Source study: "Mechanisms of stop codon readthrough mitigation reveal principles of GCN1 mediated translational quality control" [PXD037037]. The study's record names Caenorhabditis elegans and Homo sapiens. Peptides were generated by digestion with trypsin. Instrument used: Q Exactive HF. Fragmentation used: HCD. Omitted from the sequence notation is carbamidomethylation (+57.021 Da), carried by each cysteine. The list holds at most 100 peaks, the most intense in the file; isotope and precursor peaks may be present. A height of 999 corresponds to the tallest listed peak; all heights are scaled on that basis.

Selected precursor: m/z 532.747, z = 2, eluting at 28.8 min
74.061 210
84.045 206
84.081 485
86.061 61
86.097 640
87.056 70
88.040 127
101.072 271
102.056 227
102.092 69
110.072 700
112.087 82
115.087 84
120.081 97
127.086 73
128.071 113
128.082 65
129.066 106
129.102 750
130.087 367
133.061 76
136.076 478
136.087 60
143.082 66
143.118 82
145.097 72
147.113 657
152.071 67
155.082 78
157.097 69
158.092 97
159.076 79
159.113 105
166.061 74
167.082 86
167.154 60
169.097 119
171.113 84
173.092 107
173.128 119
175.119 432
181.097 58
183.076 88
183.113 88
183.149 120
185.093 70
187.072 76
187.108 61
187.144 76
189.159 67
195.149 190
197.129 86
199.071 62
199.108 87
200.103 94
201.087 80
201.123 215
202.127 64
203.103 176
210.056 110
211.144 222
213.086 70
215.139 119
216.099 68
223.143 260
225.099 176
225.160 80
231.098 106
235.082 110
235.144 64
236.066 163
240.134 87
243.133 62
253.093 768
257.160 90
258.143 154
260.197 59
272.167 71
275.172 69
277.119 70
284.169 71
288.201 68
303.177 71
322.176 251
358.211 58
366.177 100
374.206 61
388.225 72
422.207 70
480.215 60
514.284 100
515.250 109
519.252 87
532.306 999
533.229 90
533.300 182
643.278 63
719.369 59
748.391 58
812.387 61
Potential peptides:
#1 DHINFM[+31.9898]QK, 0.90
Modifications: dioxidation on M6
Elemental formula: C45H69N13O15S
Share of listed intensity explained: 39%
Bonds covered: 5 of 7
Precursor neutral mass: 1063.479 Da
Residues the ladder does not order: D1-H2, F5-M6
Ion assignments:
imm(Q-NH3): 84.045
imm(K-NH3): 84.081
imm(L/I): 86.097
imm(N): 87.056
a1: 88.040
imm(Q): 101.072
imm(H): 110.072
imm(F): 120.081
y1-H2O: 129.102
y1-NH3: 130.087
y1: 147.113
a2: 225.099
b2-H2O: 235.082
b2: 253.093
y2-H2O: 257.160
y2-NH3: 258.143
y2: 275.172
b3: 366.177
b4: 480.215